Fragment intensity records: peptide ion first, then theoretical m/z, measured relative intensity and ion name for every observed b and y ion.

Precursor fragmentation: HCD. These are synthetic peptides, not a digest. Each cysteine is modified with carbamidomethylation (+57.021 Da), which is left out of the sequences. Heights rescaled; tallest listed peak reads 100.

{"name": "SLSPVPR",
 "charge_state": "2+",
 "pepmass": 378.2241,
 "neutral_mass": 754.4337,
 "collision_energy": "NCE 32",
 "MZ": [175.119, 201.123, 234.650, 272.172, 278.166, 288.155, 371.240, 468.293, 555.325],
 "RelativeIntensity": [13, 43, 31, 51, 4, 4, 19, 79, 100],
 "label": ["y1", "b2", "y4(2+)", "y2", "y5(2+)", "b3", "y3", "y4", "y5"]}

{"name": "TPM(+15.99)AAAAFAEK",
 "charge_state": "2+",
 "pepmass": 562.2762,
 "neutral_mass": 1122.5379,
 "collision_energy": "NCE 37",
 "MZ": [147.113, 199.108, 276.155, 346.143, 347.193, 417.180, 488.217, 494.261, 511.752, 559.254, 565.298, 630.292, 636.335, 707.372, 777.360, 778.409, 925.445],
 "RelativeIntensity": [59, 22, 37, 7, 57, 11, 8, 42, 61, 3, 41, 12, 51, 61, 3, 100, 29],
 "label": ["y1", "b2", "y2", "b3", "y3", "b4", "b5", "y4", "y10(2+)", "b6", "y5", "b7", "y6", "y7", "b8", "y8", "y9"]}

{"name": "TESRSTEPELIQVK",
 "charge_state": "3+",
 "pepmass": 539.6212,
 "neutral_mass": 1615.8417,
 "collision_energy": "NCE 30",
 "MZ": [147.113, 231.098, 244.166, 246.181, 300.708, 331.659, 374.240, 396.180, 413.755, 444.707, 474.231, 487.324, 509.228, 561.263, 565.770, 600.408, 662.310, 693.883, 729.451, 758.404, 791.353, 826.503, 1017.448, 1130.532],
 "RelativeIntensity": [16, 23, 3, 10, 2, 4, 12, 8, 100, 6, 3, 22, 4, 20, 2, 37, 16, 46, 22, 11, 75, 49, 8, 2],
 "label": ["y1", "b2", "y4(2+)", "y2", "y5(2+)", "b6(2+)", "y3", "b7(2+)", "y7(2+)", "b8(2+)", "b4", "y4", "b9(2+)", "b5", "b10(2+)", "y5", "b6", "y12(2+)", "y6", "y13(2+)", "b7", "y7", "b9", "b10"]}